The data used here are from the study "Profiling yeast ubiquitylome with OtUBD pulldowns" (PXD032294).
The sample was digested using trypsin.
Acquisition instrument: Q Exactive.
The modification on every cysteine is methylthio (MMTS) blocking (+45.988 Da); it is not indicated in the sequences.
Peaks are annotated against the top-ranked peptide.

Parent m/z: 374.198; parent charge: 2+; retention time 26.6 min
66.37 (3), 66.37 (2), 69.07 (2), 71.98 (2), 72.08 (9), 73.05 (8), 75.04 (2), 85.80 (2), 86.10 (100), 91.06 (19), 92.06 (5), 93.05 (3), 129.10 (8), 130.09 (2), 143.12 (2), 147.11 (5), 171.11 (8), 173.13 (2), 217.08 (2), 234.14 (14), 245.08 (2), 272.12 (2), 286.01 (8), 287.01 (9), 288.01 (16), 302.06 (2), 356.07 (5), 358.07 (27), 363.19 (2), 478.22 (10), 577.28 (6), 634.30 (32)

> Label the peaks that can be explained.
147.11 [y1 +K], 234.14 [y2 +S], 363.19 [y3 +E], 478.22 [y4 +D], 577.28 [y5 +V], 634.30 [y6 +G], 171.11 [b2 +IG], 129.10 [y1-18], 130.09 [y1-17], 143.12 [a2], 217.08 [internal-ES], 245.08 [internal-DE], 272.12 [internal-GVD], 72.08 [imm. V], 86.10 [imm. L/I]

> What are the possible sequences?
IGVDESK
Confidence in the match: 0.99

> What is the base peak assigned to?
That peak, m/z 86.10, is imm. L/I: the immonium ion of leucine or isoleucine.

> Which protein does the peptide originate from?
Glycine--tRNA ligase 1, mitochondrial (GRS1, P38088), residues 373 to 379.

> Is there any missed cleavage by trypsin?
No missed cleavages.

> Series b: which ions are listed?
b2.